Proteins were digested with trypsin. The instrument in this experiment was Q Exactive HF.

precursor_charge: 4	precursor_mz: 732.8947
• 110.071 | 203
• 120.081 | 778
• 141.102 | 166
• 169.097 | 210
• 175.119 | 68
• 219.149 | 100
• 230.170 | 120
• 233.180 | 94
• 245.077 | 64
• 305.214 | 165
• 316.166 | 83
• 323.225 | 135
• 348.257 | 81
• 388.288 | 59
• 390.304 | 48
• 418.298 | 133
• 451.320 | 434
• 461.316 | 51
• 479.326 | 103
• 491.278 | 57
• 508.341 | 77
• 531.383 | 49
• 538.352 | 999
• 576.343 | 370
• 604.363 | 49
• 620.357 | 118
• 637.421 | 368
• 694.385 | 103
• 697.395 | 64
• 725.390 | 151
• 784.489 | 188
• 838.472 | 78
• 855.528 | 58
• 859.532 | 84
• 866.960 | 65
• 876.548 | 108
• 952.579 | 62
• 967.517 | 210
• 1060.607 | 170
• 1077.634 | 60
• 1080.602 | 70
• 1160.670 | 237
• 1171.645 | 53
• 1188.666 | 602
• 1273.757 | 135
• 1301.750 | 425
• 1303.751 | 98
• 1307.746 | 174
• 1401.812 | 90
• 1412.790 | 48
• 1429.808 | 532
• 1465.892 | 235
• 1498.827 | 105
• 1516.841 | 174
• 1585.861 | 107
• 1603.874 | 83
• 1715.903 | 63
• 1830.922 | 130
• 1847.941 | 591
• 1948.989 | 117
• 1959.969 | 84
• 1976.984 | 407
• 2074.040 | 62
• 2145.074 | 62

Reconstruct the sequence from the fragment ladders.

The precursor at m/z 732.8947, charge 4+, has a neutral mass of 2927.550 Da.

y fragments, read from the C-terminus, starting with one water and one proton (19.018):
y1 451.320: +432.302 = K(+304.21)
y2 538.352: +87.032 = S
y3 637.421: +99.069 = V
y4 784.489: +147.068 = F
y5 855.528: +71.039 = A
y6 952.579: +97.051 = P
How far from the last y ion to MH+? 1975.98 = an open gap

In the b series, reading runs from the N-terminus and begins at a proton (1.007):
b1 461.316: +460.309 = R with the terminal +304.21
b2 576.343: +115.027 = maybe D
b? 859.532: +283.189 = an open gap
b? 1060.607: +201.075 = tentatively N + S, order unknown
b? 1188.666: +128.059 = Q
b? 1301.750: +113.084 = L/I
b? 1429.808: +128.058 = Q
b? 1516.841: +87.033 = S
b? 1603.874: +87.033 = S
b? 1847.941: +244.067 = tentatively D + E, order unknown
b? 1976.984: +129.043 = E
b? 2074.040: +97.056 = P
b? 2145.074: +71.034 = A

So far the sequence reads (+304.21)-R<gap 115.027><gap 283.189><gap 201.075>QLQSS<gap 244.067>EPAFVSK(+304.21), with masses in place of the unread parts. L stands for leucine or isoleucine, which have the same mass.

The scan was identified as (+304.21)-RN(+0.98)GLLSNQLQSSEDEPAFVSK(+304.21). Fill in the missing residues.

115.027 Da is N(+0.98), whose residues add up to 115.027.
283.189 Da is GLL, whose residues add up to 283.190.
201.075 Da is SN, whose residues add up to 201.075.
244.067 Da is ED, whose residues add up to 244.070.
Peptide mass: 2927.549 Da (calculated).

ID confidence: 98%
Explained peaks: y1 = 451.320, y2 = 538.352, y3 = 637.421, y4 = 784.489, y5 = 855.528, y6 = 952.579, b1 = 461.316, b2 = 576.343, b5 = 859.532, b7 = 1060.607, b8 = 1188.666, b9 = 1301.750, b10 = 1429.808, b11 = 1516.841, b12 = 1603.874, b13^2 = 866.960, b14 = 1847.941, b15 = 1976.984, b16 = 2074.040, b17 = 2145.074, b8-17 = 1171.645, b10-17 = 1412.790, b11-18 = 1498.827, b12-18 = 1585.861, b13-17 = 1715.903, b14-17 = 1830.922, b15-17 = 1959.969, a8 = 1160.670, a9 = 1273.757, a10 = 1401.812, a15 = 1948.989, PA-28 internal = 141.102, PA internal = 169.097, ED internal = 245.077, PAF internal = 316.166, immonium F = 120.081, whole tag = 305.214